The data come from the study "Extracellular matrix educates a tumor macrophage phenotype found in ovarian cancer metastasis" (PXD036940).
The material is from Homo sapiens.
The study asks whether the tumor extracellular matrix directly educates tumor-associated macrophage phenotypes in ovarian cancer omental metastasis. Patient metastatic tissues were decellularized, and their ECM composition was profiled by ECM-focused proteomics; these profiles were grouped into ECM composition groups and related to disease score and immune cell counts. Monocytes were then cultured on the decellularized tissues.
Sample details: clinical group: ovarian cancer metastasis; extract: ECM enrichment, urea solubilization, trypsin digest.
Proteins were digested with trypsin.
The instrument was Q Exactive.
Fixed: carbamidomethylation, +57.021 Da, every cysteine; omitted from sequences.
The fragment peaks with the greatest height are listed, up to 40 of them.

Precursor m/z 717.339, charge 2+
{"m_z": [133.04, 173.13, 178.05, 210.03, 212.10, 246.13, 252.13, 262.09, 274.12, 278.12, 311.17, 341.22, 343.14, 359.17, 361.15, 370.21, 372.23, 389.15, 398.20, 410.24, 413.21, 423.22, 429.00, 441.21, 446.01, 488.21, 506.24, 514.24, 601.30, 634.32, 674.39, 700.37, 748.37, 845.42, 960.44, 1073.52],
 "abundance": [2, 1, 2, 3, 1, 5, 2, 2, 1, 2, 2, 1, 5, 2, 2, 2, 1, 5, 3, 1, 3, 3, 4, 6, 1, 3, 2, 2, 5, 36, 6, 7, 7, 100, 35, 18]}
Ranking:
1) VTCIDPNPNFEK (confidence 99%)
Modified residues: only the fixed ones | Molecular formula: C62H96N16O21S | Calculated monoisotopic mass: 1432.6657 Da | Backbone bonds with an ion: 6 of 11 | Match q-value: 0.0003 | Source protein: Thiol S-methyltransferase TMT1A (TMT1A, Q9H8H3) | Location: 94-105 | Organism: Homo sapiens | Neutral mass: 1432.663 Da
Marked peaks: imm. C(cam) at 133.04 | a2+ at 173.13 | int. PN at 212.10 | int. CI-CO at 246.13 | int. TC at 262.09 | int. CI at 274.12 | b3-H2O+ at 343.14 | int. PNF at 359.17 | b3+ at 361.15 | int. CID at 389.15 | y3+ at 423.22 | int. PNFE at 488.21 | y5+ at 634.32 | y6+ at 748.37 | y7+ at 845.42 | y8+ at 960.44 | y9+ at 1073.52